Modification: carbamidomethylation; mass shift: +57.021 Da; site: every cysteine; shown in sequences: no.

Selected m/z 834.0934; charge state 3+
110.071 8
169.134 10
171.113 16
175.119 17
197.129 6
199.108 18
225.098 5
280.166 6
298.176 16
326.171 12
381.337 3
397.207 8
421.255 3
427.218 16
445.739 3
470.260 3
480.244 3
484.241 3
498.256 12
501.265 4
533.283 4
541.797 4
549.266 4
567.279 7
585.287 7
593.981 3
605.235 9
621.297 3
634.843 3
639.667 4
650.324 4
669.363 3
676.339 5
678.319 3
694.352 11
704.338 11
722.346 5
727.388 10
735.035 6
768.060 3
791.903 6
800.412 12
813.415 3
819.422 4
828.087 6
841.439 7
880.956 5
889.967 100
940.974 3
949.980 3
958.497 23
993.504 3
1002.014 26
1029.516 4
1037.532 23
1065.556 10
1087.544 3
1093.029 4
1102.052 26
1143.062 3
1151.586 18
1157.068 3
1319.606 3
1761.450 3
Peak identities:
- 889.97: y16(2+)
- 1102.05: y20(2+)
- 1002.01: y18(2+)
- 1037.53: y19(2+)
- 958.50: y17(2+)
- 199.11: b2
- 1151.59: y21(2+)
- 175.12: y1
- 427.22: b4
- 171.11: a2
- 298.18: b3
- 498.26: b5
- 800.41: y22(3+)
- 326.17: int(PVE)
- 694.35: a7
- 704.34: b7-18
- 169.13: int(PV-28)
- 727.39: y13(2+)
- 1065.56: y9-17
- 397.21: int(PVEA)
- 110.07: imm(H)
- 585.29: b6
- 841.44: y15(2+)
- 567.28: b6-18
- 280.17: b3-18
- 828.09: parent-18(3+)
- 197.13: int(PV)
- 791.90: y14(2+)
- 735.04: y20(3+)
- 880.96: y16-18(2+)
- 722.35: b7
- 225.10: int(SH)
- 541.80: y9(2+)
- 533.28: y9-17(2+)
- 993.50: y18-17(2+)
- 621.30: int(PVEASH)
- 484.24: int(PVEAS)
- 421.26: y3
- 480.24: b5-18
- 768.06: y21(3+)
- 470.26: a5
- 634.84: y11(2+)
- 949.98: y17-17(2+)
Peptide candidates:
#1 TPVEASHPVENASVPRPSSHFVR	0.99
Molecular formula: C109H170N34O34; Theoretical neutral mass: 2499.2619 Da; Observed mass: 2499.258 Da; Residues whose order the peaks leave open: N11-A12, S13-V14, P15-H20, F21-V22

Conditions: Organism: Homo sapiens. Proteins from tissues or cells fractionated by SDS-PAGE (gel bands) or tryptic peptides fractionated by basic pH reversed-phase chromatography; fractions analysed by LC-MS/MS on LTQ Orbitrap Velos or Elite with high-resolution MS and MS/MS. Conditions of this sample: clinical group: histologically normal; time: adult; material: testis; extract: basic reversed-phase peptide fractionation; method: basic reversed-phase fractionation, LTQ Orbitrap Elite; fraction: 07. Proteins were digested with trypsin. The peptide ions were fragmented by HCD.